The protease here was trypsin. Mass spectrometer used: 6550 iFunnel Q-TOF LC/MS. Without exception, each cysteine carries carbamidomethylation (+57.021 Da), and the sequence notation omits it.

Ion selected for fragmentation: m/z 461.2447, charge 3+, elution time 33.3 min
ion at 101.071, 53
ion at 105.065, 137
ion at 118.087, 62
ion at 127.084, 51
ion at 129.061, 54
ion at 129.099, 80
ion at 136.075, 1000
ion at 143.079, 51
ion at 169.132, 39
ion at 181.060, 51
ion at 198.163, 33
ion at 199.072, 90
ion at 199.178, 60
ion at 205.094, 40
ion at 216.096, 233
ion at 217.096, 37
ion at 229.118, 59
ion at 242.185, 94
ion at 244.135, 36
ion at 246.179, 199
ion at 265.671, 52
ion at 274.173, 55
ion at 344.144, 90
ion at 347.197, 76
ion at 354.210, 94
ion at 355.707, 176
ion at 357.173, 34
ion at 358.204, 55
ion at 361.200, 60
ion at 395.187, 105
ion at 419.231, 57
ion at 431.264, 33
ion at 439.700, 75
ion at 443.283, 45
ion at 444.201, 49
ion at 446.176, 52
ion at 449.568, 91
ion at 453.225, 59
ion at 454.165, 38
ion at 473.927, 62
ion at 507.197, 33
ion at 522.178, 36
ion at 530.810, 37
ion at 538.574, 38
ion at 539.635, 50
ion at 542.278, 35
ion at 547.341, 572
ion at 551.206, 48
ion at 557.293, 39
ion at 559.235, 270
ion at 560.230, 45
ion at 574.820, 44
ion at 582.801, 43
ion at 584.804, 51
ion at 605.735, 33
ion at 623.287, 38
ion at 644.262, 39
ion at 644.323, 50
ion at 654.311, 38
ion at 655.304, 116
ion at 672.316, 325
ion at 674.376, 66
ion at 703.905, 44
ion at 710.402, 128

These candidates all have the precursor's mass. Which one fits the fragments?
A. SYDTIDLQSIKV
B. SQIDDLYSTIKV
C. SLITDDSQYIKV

B (SQIDDLYSTIKV).

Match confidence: confident, 99%
Peak assignments:
136.075	Y immonium
547.341	y5
672.316	b6
559.235	b5
216.096	b2
246.179	y2
355.707	y6^2
710.402	y6
242.185	internal IK
344.144	internal IDD
199.072	b2-17
347.197	y6-17^2
118.087	y1
229.118	internal ID
274.173	y5^2
101.071	Q immonium
644.323	a6
444.201	b4
443.283	y4-17
574.820	y10-18^2
654.311	b6-18
357.173	internal QID